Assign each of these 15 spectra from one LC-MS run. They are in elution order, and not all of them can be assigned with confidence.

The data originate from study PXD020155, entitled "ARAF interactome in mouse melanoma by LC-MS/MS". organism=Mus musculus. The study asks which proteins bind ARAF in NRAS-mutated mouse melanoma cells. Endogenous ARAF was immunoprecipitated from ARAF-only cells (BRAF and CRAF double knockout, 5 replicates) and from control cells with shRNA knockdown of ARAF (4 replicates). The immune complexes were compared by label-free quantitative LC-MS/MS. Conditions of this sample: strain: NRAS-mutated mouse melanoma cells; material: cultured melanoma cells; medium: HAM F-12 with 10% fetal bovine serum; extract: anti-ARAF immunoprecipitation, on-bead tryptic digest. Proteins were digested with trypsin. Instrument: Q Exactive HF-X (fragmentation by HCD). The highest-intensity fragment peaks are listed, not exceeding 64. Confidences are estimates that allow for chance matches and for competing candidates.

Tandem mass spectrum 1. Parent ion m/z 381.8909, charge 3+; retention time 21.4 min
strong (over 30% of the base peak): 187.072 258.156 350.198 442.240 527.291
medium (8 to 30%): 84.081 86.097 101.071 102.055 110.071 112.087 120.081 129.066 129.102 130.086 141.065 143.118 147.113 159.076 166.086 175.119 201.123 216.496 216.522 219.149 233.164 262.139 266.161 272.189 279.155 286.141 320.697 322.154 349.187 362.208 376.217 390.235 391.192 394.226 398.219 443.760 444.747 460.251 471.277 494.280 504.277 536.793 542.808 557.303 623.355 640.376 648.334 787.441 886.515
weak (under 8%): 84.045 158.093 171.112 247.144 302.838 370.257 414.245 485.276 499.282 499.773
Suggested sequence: RVLRDISER (0.99)
Modifications: none
Mass error: -1.0 ppm
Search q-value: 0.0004
Source protein: Uridine-cytidine kinase 2 (Uck2, Q99PM9)
Organism: Mus musculus
Assignments: 84.045 is imm. E-H2O; 86.097 is imm. L/I; 102.055 is imm. E; 112.087 is imm. R-NH3; 120.081 is b2-NH3^2+; 158.093 is y1-NH3; 175.119 is y1; 320.697 is b5^2+; 376.217 is precursor-NH3^3+; 391.192 is y3; 444.747 is y7^2+; 485.276 is b8^2+; 494.280 is y8^2+; 504.277 is y4; 623.355 is b5-NH3

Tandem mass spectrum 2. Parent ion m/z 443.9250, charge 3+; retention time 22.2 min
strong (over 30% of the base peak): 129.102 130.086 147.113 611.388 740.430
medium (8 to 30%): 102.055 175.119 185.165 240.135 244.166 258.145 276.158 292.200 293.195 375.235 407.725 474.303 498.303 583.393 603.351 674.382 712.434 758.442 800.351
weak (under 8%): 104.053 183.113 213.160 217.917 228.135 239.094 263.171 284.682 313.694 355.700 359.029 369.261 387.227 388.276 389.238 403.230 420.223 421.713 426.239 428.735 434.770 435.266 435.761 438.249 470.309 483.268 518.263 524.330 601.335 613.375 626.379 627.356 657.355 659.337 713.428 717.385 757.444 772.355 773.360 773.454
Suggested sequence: KGRSAINEVVTR (0.90)
Modifications: none
Mass error: +0.5 ppm
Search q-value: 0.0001
Source protein: Large ribosomal subunit protein eL31 (Rpl31, P62900)
Organism: Mus musculus
Assignments: 102.055 is imm. E; 175.119 is y1; 355.700 is b7-NH3^2+; 375.235 is y3; 420.223 is b8-NH3^2+; 428.735 is b8^2+; 438.249 is precursor-NH3^3+; 474.303 is y4; 483.268 is b5-NH3; 601.335 is y11^2+; 603.351 is y5; 613.375 is b6; 717.385 is y6

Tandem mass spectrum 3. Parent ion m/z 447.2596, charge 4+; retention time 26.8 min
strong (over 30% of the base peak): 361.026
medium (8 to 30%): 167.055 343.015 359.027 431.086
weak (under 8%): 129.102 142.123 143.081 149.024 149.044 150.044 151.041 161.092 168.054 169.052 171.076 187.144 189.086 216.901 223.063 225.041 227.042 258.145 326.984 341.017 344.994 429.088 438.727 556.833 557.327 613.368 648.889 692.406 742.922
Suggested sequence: LTSTSAITRQPNIKQK (0.90)
Modifications: none
Mass error: -0.9 ppm
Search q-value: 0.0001
Source protein: Phosphofurin acidic cluster sorting protein 1 (Pacs1, Q8K212)
Organism: Mus musculus
Assignments: 129.102 is y1-H2O; 187.144 is a2; 258.145 is y2-NH3; 556.833 is y9^2+; 613.368 is y10^2+; 648.889 is y11^2+; 692.406 is y12^2+; 742.922 is y13^2+

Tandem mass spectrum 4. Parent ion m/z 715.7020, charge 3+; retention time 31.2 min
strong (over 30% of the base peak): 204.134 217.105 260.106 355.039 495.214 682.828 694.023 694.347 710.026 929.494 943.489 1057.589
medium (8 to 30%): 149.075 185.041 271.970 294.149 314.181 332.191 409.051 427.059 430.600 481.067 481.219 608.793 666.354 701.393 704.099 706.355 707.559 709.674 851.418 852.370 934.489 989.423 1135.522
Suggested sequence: MQASYRDHVKEVQQLQGK (0.90)
Modifications: none
Mass error: +2.1 ppm
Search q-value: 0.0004
Source protein: Ribosome-binding protein 1 (Rrbp1, Q99PL5)
Organism: Mus musculus
Assignments: 204.134 is y2; 260.106 is b2; 314.181 is y3-H2O; 332.191 is y3; 495.214 is b8^2+; 608.793 is b10^2+; 701.393 is y6; 710.026 is precursor-NH3^3+; 852.370 is b7; 929.494 is y8; 934.489 is y16-H2O^2+; 943.489 is y16^2+; 989.423 is b8; 1057.589 is y9

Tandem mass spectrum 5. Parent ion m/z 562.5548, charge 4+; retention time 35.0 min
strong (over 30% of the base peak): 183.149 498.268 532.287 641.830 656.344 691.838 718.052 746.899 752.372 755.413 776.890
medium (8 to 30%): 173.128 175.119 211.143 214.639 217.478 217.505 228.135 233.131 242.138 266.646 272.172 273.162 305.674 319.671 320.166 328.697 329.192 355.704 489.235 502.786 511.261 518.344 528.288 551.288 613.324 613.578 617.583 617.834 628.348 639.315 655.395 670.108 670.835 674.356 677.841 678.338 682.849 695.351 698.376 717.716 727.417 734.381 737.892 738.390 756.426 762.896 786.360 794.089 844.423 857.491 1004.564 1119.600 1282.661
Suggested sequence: [Acetyl]-SKRNQVSYVRPAEPAFLSR (0.60)
Assignments: 175.119 is y1; 319.671 is b5-H2O^2+; 320.166 is b5-NH3^2+; 498.268 is y13^3+; 511.261 is b4-NH3; 528.288 is b4; 628.348 is a5; 639.315 is b5-NH3; 656.344 is b5; 727.417 is a6; 737.892 is y13-H2O^2+; 738.390 is b6-NH3; 746.899 is y13^2+; 755.413 is b6

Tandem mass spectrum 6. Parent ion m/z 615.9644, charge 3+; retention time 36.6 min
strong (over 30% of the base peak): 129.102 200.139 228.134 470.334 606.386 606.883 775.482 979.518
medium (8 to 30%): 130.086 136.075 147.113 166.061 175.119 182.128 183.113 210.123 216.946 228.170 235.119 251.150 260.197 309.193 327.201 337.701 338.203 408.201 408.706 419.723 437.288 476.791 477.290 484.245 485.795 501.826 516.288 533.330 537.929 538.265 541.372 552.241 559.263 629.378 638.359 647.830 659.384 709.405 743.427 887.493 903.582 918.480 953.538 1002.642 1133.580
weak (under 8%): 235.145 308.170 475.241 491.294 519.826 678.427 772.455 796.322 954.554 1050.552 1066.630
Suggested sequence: VAHEDPM[Oxidation]YDIIRENK (0.90)
Modifications: oxidation on M7
Mass error: -0.7 ppm
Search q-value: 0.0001
Source protein: Retinitis pigmentosa 9 protein homolog (rp9, P97762)
Organism: Mus musculus
Assignments: 129.102 is y1-H2O; 130.086 is y1-NH3; 136.075 is imm. Y; 147.113 is y1; 308.170 is b3; 552.241 is b5; 559.263 is y13^3+; 647.830 is y10^2+; 659.384 is y5; 772.455 is y6; 796.322 is b7; 887.493 is y7; 1050.552 is y8

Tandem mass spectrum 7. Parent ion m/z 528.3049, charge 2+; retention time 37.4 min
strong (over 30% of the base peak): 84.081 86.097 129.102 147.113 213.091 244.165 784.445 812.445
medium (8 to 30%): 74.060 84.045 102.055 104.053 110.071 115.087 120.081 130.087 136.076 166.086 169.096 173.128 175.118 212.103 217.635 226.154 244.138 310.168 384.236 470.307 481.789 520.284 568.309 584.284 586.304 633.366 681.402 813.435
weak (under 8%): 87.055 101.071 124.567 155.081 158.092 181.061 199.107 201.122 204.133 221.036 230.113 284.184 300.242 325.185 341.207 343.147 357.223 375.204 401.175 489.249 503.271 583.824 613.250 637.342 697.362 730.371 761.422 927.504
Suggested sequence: SRLLPNMPK (0.99)
Modifications: none
Mass error: -0.5 ppm
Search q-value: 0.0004
Assignments: 84.081 is imm. K-NH3; 86.097 is imm. L/I; 87.055 is imm. N; 104.053 is imm. M; 129.102 is y1-H2O; 130.087 is y1-NH3; 147.113 is y1; 226.154 is y2-H2O; 244.138 is b2; 244.165 is y2; 284.184 is b5^2+; 325.185 is internal LPN; 341.207 is b6^2+; 357.223 is b3; 375.204 is y3; 470.307 is b4; 489.249 is y4; 586.304 is y5; 681.402 is b6; 784.445 is a7; 812.445 is b7

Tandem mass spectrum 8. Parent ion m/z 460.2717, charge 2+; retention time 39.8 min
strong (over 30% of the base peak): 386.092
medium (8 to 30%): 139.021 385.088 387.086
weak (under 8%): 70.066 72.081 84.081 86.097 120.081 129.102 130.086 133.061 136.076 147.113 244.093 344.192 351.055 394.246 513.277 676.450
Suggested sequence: DQIRFLK (0.80); ENLRLFK (0.10)
Assignments, assuming the first: 84.081 is imm. K-NH3; 86.097 is imm. L/I; 120.081 is imm. F; 129.102 is y1-H2O; 130.086 is y1-NH3; 147.113 is y1; 244.093 is b2; 394.246 is y6-NH3^2+; 513.277 is b4; 676.450 is y5

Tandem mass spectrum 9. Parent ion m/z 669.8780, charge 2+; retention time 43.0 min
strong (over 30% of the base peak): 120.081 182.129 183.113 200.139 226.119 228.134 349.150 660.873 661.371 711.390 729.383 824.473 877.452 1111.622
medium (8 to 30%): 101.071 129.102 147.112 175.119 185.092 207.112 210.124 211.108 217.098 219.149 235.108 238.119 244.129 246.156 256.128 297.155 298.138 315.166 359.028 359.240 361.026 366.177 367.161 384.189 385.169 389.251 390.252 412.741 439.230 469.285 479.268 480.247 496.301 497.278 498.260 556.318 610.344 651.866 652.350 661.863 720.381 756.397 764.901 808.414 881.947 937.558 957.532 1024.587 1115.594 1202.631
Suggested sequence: QVSSLLTNHLAR (0.99)
Modifications: none
Mass error: -0.1 ppm
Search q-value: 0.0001
Source protein: HECT domain E3 ubiquitin protein ligase 4 (Hectd4, E9Q2E4)
Organism: Mus musculus
Assignments: 101.071 is a1; 175.119 is y1; 200.139 is a2; 210.124 is b2-H2O; 211.108 is b2-NH3; 228.134 is b2; 246.156 is y2; 297.155 is b3-H2O; 298.138 is b3-NH3; 315.166 is b3; 359.240 is y3; 384.189 is b4-H2O; 385.169 is b4-NH3; 412.741 is y7^2+; 469.285 is y8^2+; 479.268 is y4-NH3; 496.301 is y4; 498.260 is b5-NH3; 556.318 is y10^2+; 610.344 is y5; 660.873 is precursor-H2O^2+; 661.371 is precursor-NH3^2+; 711.390 is y6; 824.473 is y7; 937.558 is y8; 1024.587 is y9; 1111.622 is y10

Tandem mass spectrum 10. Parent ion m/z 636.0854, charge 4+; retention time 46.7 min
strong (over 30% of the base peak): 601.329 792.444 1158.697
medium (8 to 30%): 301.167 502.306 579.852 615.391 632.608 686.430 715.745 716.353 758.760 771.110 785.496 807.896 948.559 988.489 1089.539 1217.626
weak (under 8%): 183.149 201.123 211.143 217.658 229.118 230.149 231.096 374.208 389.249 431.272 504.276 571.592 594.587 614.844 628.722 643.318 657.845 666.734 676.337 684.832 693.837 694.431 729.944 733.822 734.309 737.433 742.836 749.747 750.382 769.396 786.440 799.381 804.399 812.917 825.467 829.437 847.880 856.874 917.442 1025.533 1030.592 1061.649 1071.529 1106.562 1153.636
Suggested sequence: LPHAGEAQLSGTMAMTVVTKEKNK (0.90)
Modifications: none
Mass error: +1.3 ppm
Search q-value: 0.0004
Source protein: Phosphofurin acidic cluster sorting protein 1 (Pacs1, Q8K212)
Organism: Mus musculus
Assignments: 183.149 is a2; 211.143 is b2; 389.249 is y3; 676.337 is b7; 769.396 is y14^2+; 804.399 is b8; 812.917 is y15^2+

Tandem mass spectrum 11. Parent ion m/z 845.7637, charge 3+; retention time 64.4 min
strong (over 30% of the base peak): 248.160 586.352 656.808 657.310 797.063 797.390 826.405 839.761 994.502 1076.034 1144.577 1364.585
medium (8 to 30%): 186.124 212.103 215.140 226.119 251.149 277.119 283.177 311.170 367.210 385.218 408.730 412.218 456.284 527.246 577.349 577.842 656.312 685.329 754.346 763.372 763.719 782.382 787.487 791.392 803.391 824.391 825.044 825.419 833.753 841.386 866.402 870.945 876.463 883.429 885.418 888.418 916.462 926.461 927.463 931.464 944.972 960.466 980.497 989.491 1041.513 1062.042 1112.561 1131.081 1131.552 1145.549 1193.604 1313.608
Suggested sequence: GLERNDSWGSFDLRAAIVYHTK (0.90)
Modifications: none
Mass error: +1.0 ppm
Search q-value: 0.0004
Source protein: FMR1-interacting protein NUFIP2 (Nufip2, Q5F2E7)
Organism: Mus musculus
Assignments: 248.160 is y2; 367.210 is y3-H2O; 385.218 is y3; 577.349 is y10-H2O^2+; 577.842 is y10-NH3^2+; 586.352 is y10^2+; 685.329 is b6; 754.346 is b7-H2O; 839.761 is precursor-H2O^3+; 888.418 is b16^2+; 944.972 is b17^2+; 994.502 is b18^2+; 1076.034 is b19^2+; 1144.577 is b20^2+; 1364.585 is b12

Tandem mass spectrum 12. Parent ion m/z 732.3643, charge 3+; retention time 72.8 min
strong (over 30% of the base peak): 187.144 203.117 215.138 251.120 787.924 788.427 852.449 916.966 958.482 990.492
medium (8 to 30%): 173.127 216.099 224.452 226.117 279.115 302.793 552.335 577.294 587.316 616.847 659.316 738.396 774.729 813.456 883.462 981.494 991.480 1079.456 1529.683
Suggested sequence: SQM[Oxidation]EEVQDELFQRLTIGR (0.90)
Modifications: oxidation on M3
Mass error: +1.0 ppm
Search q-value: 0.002
Source protein: Epidermal growth factor receptor kinase substrate 8 (Eps8, Q08509)
Organism: Mus musculus
Assignments: 216.099 is b2; 552.335 is y9^2+; 616.847 is y10^2+; 738.396 is y12^2+; 787.924 is y13^2+; 788.427 is y13^2+ isotope; 852.449 is y14^2+; 916.966 is y15^2+; 981.494 is y16-H2O^2+; 990.492 is y16^2+

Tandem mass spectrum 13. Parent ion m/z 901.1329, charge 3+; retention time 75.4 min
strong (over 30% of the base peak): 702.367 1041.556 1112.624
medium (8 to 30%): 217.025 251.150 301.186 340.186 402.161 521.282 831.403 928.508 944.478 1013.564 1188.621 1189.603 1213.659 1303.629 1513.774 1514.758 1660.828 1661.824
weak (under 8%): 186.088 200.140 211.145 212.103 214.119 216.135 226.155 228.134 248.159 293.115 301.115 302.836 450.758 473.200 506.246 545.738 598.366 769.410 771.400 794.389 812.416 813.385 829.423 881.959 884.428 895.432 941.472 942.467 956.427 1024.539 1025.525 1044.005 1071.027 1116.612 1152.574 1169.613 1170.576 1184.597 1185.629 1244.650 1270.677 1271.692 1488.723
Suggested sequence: VNMTVRQVLATGQDFPLEPVEETK (0.99)
Modifications: none
Mass error: -0.9 ppm
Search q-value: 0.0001
Source protein: Nucleic acid dioxygenase ALKBH1 (Alkbh1, P0CB42)
Organism: Mus musculus
Assignments: 186.088 is internal GQ; 200.140 is internal QV-CO; 211.145 is internal PL; 214.119 is b2; 228.134 is internal QV; 248.159 is y2; 301.115 is internal GQD; 340.186 is internal PLE; 402.161 is internal TGQD; 506.246 is y4; 521.282 is y9^2+; 702.367 is y6; 812.416 is b7-NH3; 813.385 is y7-H2O; 829.423 is b7; 831.403 is y7; 928.508 is b8; 944.478 is y8; 1024.539 is y9-NH3; 1041.556 is y9; 1112.624 is b10; 1188.621 is y10; 1213.659 is b11; 1244.650 is y22^2+; 1270.677 is b12; 1303.629 is y11; 1488.723 is y13; 1513.774 is b14; 1660.828 is b15; 1661.824 is b15 isotope

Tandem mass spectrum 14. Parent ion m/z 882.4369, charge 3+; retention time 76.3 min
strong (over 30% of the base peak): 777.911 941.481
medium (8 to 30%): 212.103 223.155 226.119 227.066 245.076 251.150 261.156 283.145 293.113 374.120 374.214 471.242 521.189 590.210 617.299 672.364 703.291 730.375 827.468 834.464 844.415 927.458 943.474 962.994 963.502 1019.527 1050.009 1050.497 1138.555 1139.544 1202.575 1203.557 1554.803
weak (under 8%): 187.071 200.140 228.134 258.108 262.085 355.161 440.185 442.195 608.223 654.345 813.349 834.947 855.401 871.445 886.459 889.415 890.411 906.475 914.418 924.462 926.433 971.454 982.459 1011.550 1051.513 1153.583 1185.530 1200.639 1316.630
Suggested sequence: [Acetyl]-SDEFSLADALPEQSSAKPPAVTNTK (0.90)
Modifications: acetylation on the N-terminus
Mass error: +0.8 ppm
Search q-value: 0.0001
Source protein: MAPK-interacting and spindle-stabilizing protein-like (Mapk1ip1l, Q8BH93)
Organism: Mus musculus
Assignments: 227.066 is b2-H2O; 245.076 is b2; 258.108 is internal ADA; 355.161 is internal PEQ; 374.120 is b3; 442.195 is internal PEQS; 521.189 is b4; 590.210 is b5-H2O; 608.223 is b5; 703.291 is b6-H2O; 777.911 is y15^2+; 827.468 is y8; 834.464 is y16^2+; 962.994 is y19^2+; 963.502 is y19^2+ isotope; 1019.527 is y20^2+; 1200.639 is y12; 1554.803 is y15

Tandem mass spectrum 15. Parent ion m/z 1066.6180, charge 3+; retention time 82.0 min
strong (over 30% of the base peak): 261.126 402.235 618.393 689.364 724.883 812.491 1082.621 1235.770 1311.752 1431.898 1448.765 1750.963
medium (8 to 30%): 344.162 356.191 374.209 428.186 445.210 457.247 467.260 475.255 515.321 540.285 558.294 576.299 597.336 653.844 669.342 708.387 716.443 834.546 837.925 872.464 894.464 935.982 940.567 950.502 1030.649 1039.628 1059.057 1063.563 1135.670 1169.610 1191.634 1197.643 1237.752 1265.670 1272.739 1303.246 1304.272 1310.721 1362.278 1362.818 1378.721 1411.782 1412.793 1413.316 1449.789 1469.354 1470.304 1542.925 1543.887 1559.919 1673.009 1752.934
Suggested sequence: IM[Oxidation]LTTPQQIQLNQLQPVPVVKPTVLPGTK (0.90)
Modifications: oxidation on M2
Mass error: +2.0 ppm
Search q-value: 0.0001
Source protein: TATA-box binding protein associated factor 4 (Taf4, E9QAP7)
Organism: Mus musculus
Assignments: 261.126 is b2; 356.191 is internal QLN; 374.209 is b3; 402.235 is y4; 457.247 is b4-H2O; 467.260 is internal PQQI; 475.255 is b4; 515.321 is y5; 558.294 is b5-H2O; 576.299 is b5; 618.393 is y12^2+; 716.443 is y14^2+; 812.491 is y8; 940.567 is y9; 1235.770 is y12; 1265.670 is b11-H2O; 1303.246 is y24-NH3^2+; 1311.752 is y24^2+; 1362.278 is y25^2+; 1412.793 is y26^2+; 1431.898 is y14; 1469.354 is y27^2+; 1542.925 is y15-NH3; 1673.009 is y16
Probable second peptide in the scan: VLNATVQRTADHAAPEITLDPLEIVGGEIR [z=3] - 1082.621 is y10; 1197.643 is y11; 1310.721 is y12; 1411.782 is y13